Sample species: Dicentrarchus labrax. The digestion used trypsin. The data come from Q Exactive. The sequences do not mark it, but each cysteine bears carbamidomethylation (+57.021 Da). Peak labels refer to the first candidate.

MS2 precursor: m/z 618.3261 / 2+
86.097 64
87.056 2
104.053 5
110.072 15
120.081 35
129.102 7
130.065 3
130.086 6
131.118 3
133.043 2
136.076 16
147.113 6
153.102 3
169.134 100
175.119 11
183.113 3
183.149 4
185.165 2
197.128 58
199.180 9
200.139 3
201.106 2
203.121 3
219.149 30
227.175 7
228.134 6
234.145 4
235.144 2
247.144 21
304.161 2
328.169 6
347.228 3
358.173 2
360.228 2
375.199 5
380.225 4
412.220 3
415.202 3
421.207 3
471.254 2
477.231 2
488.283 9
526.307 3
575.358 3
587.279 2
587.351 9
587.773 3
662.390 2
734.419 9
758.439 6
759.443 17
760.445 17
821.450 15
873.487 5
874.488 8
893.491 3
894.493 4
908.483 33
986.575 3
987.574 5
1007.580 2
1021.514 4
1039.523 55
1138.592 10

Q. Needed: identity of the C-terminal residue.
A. Arginine, R.

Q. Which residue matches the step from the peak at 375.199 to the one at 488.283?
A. Here the gap is 113.084, a match for leucine or isoleucine (L/I) with its residue mass of 113.084.

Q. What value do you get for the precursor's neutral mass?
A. 1234.638 Da, found by subtracting 1.00728 from the m/z and multiplying the difference by 2.

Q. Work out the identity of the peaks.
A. 169.13 a2; 86.10 imm. L/I; 197.13 b2; 1039.52 y9; 120.08 imm. F; 908.48 y8; 219.15 internal FV-CO; 247.14 internal FV; 821.45 y7; 175.12 y1; 1138.59 y10; 734.42 y6; 488.28 y4; 587.35 y5; 328.17 b3; 375.20 y3; 104.05 imm. M; 1021.51 y9-H2O; 415.20 b4; 421.21 internal SSFV; 360.23 internal FVL; 358.17 y3-NH3; 471.25 y4-NH3; 304.16 y2

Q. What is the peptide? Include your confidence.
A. PVMSSFVLAER
Conf.: secure